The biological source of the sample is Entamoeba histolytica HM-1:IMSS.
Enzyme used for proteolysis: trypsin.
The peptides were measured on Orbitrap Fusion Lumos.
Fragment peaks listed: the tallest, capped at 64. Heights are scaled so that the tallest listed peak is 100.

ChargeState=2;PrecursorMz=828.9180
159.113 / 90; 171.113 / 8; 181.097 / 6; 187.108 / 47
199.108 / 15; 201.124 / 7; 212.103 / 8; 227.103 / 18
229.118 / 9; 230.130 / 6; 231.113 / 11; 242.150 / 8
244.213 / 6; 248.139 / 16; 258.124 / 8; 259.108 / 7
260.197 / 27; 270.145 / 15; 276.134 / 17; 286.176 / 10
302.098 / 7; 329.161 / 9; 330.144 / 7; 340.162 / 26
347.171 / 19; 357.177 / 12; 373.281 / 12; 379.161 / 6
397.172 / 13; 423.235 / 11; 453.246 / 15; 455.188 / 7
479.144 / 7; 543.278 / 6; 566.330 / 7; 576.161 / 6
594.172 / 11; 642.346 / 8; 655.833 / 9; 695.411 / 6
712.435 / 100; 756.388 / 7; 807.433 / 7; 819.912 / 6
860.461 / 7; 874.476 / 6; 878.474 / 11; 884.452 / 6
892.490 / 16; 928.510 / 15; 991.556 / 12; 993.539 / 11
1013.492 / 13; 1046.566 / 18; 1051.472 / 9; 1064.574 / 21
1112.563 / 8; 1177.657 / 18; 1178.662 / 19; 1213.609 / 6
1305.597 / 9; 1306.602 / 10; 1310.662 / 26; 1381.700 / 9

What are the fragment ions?
260.197 y2 +IK
756.388 y6
884.452 y7 +Q
1013.492 y8 +E
1112.563 y9 +V
1213.609 y10 +T
1310.662 y11 +P
655.833 y11++
1381.700 y12 +A
276.134 b2 +QF
347.171 b3 +A
258.124 b2-H2O
259.108 b2-NH3
329.161 b3-H2O
330.144 b3-NH3
248.139 a2
819.912 precursor-H2O++
270.145 int APT
357.177 int VEQ

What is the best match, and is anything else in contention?
#1 QFAPTVEQYFADIK | high

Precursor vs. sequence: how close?
Compared with the calculated m/z (828.9170), the error amounts to +1.2 ppm.

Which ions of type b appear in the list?
b2 and b3.

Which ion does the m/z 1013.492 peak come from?
The identity of the m/z 1013.492 peak is y8: the last 8 residues (EQYFADIK), charge 1+.